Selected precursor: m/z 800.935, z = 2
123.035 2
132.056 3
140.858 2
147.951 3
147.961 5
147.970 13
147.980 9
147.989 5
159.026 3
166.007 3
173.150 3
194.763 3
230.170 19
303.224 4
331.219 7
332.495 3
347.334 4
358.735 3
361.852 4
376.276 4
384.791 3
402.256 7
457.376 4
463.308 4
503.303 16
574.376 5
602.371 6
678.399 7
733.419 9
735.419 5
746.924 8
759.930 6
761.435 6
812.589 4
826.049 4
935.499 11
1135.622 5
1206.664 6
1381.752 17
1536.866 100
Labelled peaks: 376.28 [y1]; 463.31 [y2]; 678.40 [y4]; 331.22 [b1]; 402.26 [b2]; 503.30 [b3]; 602.37 [b4]; 761.44 [y5-CH4SO]; 935.50 [y7-CH4SO]; 1135.62 [y9-CH4SO]; 303.22 [a1]; 574.38 [a4]; 230.17 [whole tag]
Sequences that fit:
- [TMT6plex]-TATVSSM[Oxidation]NTSK[TMT6plex] - 99%
PTMs: a TMT 6/10/11-plex tag on the N-terminus, oxidation on M7 and a TMT 6/10/11-plex tag on K11 | Monoisotopic mass: 1599.8544 Da | Share of listed intensity explained: 30% | From protein: Golgin subfamily A member 5 (GOLGA5, A0A8C0T1M1) | Location: 155-165 | Taxon: Canis lupus | Precursor neutral mass: 1599.855 Da

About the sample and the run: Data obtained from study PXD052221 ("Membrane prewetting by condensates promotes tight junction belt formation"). The origin of the sample is Canis lupus familiaris. Experimental condition: strain: MDCK-II. Protease: trypsin. The data come from Orbitrap Fusion Lumos.